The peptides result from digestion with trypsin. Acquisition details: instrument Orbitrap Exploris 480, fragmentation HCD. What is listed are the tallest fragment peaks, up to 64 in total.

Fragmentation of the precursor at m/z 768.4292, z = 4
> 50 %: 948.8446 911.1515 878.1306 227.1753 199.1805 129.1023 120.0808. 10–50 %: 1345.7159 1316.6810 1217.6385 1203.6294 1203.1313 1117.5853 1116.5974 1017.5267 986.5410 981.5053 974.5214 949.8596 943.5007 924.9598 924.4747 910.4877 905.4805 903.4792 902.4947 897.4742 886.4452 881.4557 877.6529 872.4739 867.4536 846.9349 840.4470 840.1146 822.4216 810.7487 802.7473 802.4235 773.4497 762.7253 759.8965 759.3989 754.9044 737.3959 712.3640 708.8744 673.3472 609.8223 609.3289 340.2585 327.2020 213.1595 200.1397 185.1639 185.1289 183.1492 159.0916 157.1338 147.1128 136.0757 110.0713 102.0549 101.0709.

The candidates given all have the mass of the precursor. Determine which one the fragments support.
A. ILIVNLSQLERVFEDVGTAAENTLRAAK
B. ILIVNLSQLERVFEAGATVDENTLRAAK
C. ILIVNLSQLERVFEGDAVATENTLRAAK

Selected: B, ILIVNLSQLERVFEAGATVDENTLRAAK.

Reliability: 99%
Annotated peaks:
- 147.1128: y1 +K
- 773.4497: y7
- 902.4947: y8 +E
- 1017.5267: y9 +D
- 1116.5974: y10 +V
- 1217.6385: y11 +T
- 609.3289: y11(2+)
- 1345.7159: y13 +GA
- 673.3472: y13(2+)
- 708.8744: y14(2+) +A
- 846.9349: y16(2+) +FE
- 974.5214: y18(2+) +RV
- 1203.1313: y22(2+)
- 802.4235: y22(3+)
- 840.1146: y23(3+) +L
- 1316.6810: y24(2+) +N
- 878.1306: y24(3+)
- 911.1515: y25(3+) +V
- 948.8446: y26(3+) +I
- 986.5410: y27(3+) +L
- 227.1753: b2 +IL
- 340.2585: b3 +I
- 129.1023: y1-H2O
- 200.1397: y2-H2O
- 199.1805: a2
- 185.1639: int IV-CO
- 213.1595: int IV
- 327.2020: int IVN
- 101.0709: imm. Q
- 102.0549: imm. E
- 120.0808: imm. F
- 840.4470: y23(3+) iso1
- 1203.6294: y22(2+) iso1